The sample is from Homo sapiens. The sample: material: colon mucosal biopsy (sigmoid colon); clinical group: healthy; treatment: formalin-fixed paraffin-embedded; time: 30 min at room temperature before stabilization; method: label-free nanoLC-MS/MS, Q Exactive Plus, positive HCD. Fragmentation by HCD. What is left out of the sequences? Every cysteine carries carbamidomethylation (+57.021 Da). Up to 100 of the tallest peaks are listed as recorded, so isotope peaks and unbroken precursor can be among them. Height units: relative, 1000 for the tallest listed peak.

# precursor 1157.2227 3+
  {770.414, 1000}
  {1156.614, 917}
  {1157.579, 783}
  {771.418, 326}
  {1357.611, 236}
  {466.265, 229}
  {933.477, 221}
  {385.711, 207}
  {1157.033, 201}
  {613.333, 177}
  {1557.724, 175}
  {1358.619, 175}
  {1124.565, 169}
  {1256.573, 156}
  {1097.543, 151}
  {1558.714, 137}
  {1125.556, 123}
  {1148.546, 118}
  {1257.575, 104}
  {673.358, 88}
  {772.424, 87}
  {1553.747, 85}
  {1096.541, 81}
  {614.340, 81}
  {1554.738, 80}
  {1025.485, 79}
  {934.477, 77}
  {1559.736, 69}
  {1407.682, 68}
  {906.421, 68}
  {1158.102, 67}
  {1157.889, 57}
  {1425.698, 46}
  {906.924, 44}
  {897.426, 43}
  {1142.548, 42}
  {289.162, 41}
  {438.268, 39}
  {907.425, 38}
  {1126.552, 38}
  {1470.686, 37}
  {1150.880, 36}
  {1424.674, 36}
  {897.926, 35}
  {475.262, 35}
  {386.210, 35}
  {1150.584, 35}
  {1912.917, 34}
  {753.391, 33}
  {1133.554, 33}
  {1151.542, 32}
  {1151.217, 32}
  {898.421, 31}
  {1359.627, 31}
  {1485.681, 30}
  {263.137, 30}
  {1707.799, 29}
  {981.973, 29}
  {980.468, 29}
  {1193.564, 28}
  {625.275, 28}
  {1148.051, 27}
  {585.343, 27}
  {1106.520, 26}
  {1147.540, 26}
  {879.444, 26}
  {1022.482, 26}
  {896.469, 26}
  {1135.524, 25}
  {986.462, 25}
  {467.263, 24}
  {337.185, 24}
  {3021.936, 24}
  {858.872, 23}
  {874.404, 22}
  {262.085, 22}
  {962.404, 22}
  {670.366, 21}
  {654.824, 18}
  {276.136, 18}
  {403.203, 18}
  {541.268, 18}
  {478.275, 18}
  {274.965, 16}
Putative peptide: [Acetyl]-KSPIFGPEEVNSVEGNSVSITCYYPPTSVNR
Posterior probability: 90%
Monoisotopic mass: 3468.6508 Da; Error: -1.3 ppm; Protein match: Polymeric immunoglobulin receptor (PIGR, P01833); Position in protein: 19-49; Precursor neutral mass: 3468.646 Da; Order not fixed by the main ion series: K1-V13, E14-V18, P26-T27, S28-V29, N30-R31
Peaks accounted for: y7 = 770.414 | y7 iso1 = 771.418 | y11 = 1357.611 | y8 = 933.477 | y7++ = 385.711 | y13 = 1557.724 | y11 iso1 = 1358.619 | y10 = 1256.573 | y13 iso1 = 1558.714 | y10 iso1 = 1257.575 | y6 = 673.358 | y7 iso2 = 772.424 | y9 = 1096.541 | y8 iso1 = 934.477 | y2 = 289.162 | y12 = 1470.686 | y4 = 475.262 | y7++ iso1 = 386.210 | b18 = 1912.917 | y7-NH3 = 753.391 | y11 iso2 = 1359.627 | y20-H2O++ = 1106.520 | y18++ = 1022.482 | y6++ = 337.185 | int. TC = 262.085